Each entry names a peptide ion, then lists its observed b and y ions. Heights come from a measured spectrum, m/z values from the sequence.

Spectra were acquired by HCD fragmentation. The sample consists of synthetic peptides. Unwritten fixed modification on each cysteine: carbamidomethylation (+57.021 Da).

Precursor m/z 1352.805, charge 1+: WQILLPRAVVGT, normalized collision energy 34
<peaks>
315.15;909 "b2"
428.23;999 "b3"
541.31;555 "b4"
654.40;177 "b5"
699.41;517 "y7"
812.50;127 "y8"
907.55;204 "b7"
925.58;101 "y9"
978.59;77 "b8"
1038.67;81 "y10"
1077.66;79 "b9"
1166.73;45 "y11"
1176.73;38 "b10"
1233.75;137 "b11"
</peaks>

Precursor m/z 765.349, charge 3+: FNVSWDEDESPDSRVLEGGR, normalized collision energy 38
<peaks>
175.12;227 "y1"
262.12;999 "b2"
289.16;339 "y3"
361.19;28 "b3"
418.20;98 "y4"
437.25;945 "y8++"
448.22;19 "b4"
531.29;98 "y5"
543.29;92 "y10++"
586.80;382 "y11++"
630.36;135 "y6"
651.33;555 "y12++"
708.84;160 "y13++"
773.36;353 "y14++"
830.87;272 "y15++"
873.49;130 "y8"
923.91;231 "y16++"
967.43;463 "y17++"
1016.96;119 "y18++"
1085.57;29 "y10"
</peaks>

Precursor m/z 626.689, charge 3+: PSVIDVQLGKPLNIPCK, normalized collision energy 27
<peaks>
147.11;156 "y1"
185.09;584 "b2"
284.16;367 "b3"
307.14;107 "y2"
397.24;152 "b4"
404.20;744 "y3"
421.23;212 "y7++"
485.28;64 "y8++"
512.27;239 "b5"
513.79;111 "y9++"
611.34;160 "b6"
631.32;79 "y5"
634.36;156 "y11++"
683.90;293 "y12++"
737.94;65 "b14++"
739.40;196 "b7"
741.41;607 "y13++"
797.95;758 "y14++"
841.46;736 "y7"
847.49;750 "y15++"
852.48;87 "b8"
891.00;999 "y16++"
909.50;74 "b9"
1026.58;164 "y9"
1139.66;65 "y10"
</peaks>

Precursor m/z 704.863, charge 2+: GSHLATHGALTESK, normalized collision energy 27
<peaks>
234.14;100 "y2"
282.12;143 "b3"
363.19;25 "y3"
395.20;95 "b4"
464.24;38 "y4"
466.24;96 "b5"
473.25;25 "b10++"
564.31;25 "y11++"
567.29;37 "b6"
631.81;58 "b13++"
632.84;169 "y12++"
676.35;43 "y13++"
704.35;99 "b7"
705.38;999 "y7"
832.41;27 "b9"
842.44;53 "y8"
943.48;98 "y9"
945.49;40 "b10"
1014.52;217 "y10"
1127.61;88 "y11"
1175.58;78 "b12"
</peaks>

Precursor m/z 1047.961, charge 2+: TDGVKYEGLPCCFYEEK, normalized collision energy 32
<peaks>
147.11;87 "y1"
217.08;114 "b2"
274.10;597 "b3"
276.16;146 "y2"
373.17;163 "b4"
405.20;80 "y3"
501.27;50 "b5"
568.26;207 "y4"
664.33;146 "b6"
715.33;123 "y5"
793.37;134 "b7"
850.39;52 "b8"
861.88;126 "y13++"
875.36;102 "y6"
911.41;16 "y14++"
939.92;35 "y15++"
963.48;257 "b9"
1035.39;64 "y7"
1132.44;999 "y8"
1220.56;15 "b11"
1245.53;81 "y9"
1302.55;258 "y10"
1431.59;146 "y11"
1527.66;22 "b13"
1594.66;183 "y12"
1722.75;64 "y13"
</peaks>

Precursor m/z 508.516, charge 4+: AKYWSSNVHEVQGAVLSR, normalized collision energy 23
<peaks>
175.12;28 "y1"
188.12;114 "y3++"
200.14;63 "b2"
237.66;183 "y4++"
262.15;326 "y2"
375.24;983 "y3"
474.30;812 "y4"
477.23;108 "b12+++"
496.24;112 "b13+++"
545.34;60 "y5"
601.78;101 "b10++"
602.36;247 "y6"
651.32;266 "b11++"
654.01;16 "y17+++"
715.35;119 "b12++"
743.86;999 "b13++"
779.38;703 "b14++"
828.91;164 "b15++"
</peaks>

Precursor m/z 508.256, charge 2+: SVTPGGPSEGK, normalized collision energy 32
<peaks>
147.11;16 "y1"
187.11;649 "b2"
204.13;96 "y2"
259.13;11 "y5++"
287.65;2 "y6++"
288.16;221 "b3"
316.16;4 "y7++"
333.18;13 "y3"
364.68;985 "y8++"
415.21;417 "y9++"
420.21;15 "y4"
499.25;74 "b6"
517.26;75 "y5"
574.28;127 "y6"
631.30;350 "y7"
728.36;999 "y8"
829.41;233 "y9"
</peaks>